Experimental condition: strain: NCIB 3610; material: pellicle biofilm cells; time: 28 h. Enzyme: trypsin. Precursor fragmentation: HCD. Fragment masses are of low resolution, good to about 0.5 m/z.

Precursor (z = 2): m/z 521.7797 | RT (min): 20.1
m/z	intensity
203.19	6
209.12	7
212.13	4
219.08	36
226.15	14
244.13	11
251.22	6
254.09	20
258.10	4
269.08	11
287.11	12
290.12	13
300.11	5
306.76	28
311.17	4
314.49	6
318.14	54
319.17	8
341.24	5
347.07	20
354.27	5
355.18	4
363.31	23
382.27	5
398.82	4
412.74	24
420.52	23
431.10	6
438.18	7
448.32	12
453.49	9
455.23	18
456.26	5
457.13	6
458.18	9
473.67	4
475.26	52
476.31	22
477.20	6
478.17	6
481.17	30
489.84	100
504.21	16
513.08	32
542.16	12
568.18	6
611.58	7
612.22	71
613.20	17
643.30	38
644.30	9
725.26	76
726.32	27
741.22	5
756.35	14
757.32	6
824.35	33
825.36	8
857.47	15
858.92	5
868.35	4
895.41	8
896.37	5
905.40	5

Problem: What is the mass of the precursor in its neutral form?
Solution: Neutral mass = 2 × (m/z − 1.00728) = 1041.545 Da.

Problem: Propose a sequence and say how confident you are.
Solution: ANTLTSPNPK [0.99]

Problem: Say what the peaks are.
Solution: {"643.30": "y6", "513.08": "p-H2O++", "455.23": "y4", "857.47": "y8", "226.15": "y2-H2O", "756.35": "y7", "287.11": "b3", "542.16": "y5", "244.13": "y2", "269.08": "b3-H2O", "644.30": "y6 isotope", "438.18": "y4-NH3", "757.32": "y7 isotope", "341.24": "y3-NH3", "456.26": "y4 isotope", "382.27": "b4-H2O"}

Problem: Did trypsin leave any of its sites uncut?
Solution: No site was missed.

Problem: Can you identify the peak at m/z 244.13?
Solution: The peak at m/z 244.13 is assigned to y2, which represents the last 2 residues (PK), charge 1+.